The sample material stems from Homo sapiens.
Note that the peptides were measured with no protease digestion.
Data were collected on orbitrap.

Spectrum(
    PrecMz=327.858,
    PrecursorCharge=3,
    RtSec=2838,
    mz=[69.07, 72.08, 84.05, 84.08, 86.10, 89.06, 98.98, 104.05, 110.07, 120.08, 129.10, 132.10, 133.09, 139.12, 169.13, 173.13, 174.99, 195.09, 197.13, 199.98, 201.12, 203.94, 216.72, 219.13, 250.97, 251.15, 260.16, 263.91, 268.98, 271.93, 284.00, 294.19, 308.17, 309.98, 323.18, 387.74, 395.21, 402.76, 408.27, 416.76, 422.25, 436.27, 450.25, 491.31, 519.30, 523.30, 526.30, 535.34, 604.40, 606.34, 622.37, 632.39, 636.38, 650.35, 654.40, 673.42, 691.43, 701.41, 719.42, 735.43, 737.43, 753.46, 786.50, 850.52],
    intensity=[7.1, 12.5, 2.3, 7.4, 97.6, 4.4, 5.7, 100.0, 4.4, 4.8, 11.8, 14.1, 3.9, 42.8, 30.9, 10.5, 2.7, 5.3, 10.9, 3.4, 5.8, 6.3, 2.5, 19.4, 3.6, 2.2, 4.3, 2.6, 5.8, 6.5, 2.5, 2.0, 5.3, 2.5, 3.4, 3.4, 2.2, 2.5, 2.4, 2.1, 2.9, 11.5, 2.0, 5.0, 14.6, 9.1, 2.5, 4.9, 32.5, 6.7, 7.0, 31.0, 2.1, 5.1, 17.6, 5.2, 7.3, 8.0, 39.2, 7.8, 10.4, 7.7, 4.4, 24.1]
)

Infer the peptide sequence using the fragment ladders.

The precursor ion (m/z 327.858, charge 3+) has a neutral mass of 980.552 Da.

y series, reading in from the C-terminus, initial value water plus a proton (19.018):
y1 132.10: +113.08 = L/I
y2 219.13: +87.03 = S
y(n) 526.30: +307.17 = a stretch that the mass alone does not identify
y(n) 654.40: +128.10 = K
y(n) 753.46: +99.06 = V
y(n) 850.52: +97.06 = P
Delta (MH+ - last y): 131.04 = M

So far the sequence reads MPVK<gap 307.17>SL, with masses in place of the unread parts. L is written for L/I.

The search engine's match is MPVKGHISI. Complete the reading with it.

The gap of 307.17 is GHI, calculated 307.164.
Its calculated mass is 980.548 Da, and the precursor gives 980.552.

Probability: 0.99
Fragment assignments: 72.08: immonium V; 84.08: immonium K-NH3; 86.10: immonium L/I; 104.05: immonium M; 110.07: immonium H; 132.10: y1; 169.13: PV-CO internal; 195.09: GH internal; 197.13: PV internal; 201.12: y2-H2O; 219.13: y2; 251.15: HI internal; 308.17: GHI internal; 323.18: KGH internal; 395.21: GHIS internal; 416.76: y8-H2O 2+; 422.25: VKGH internal; 436.27: KGHI internal; 519.30: PVKGH internal; 526.30: y5; 632.39: PVKGHI internal; 636.38: y6-H2O; 650.35: b6; 654.40: y6; 753.46: y7; 850.52: y8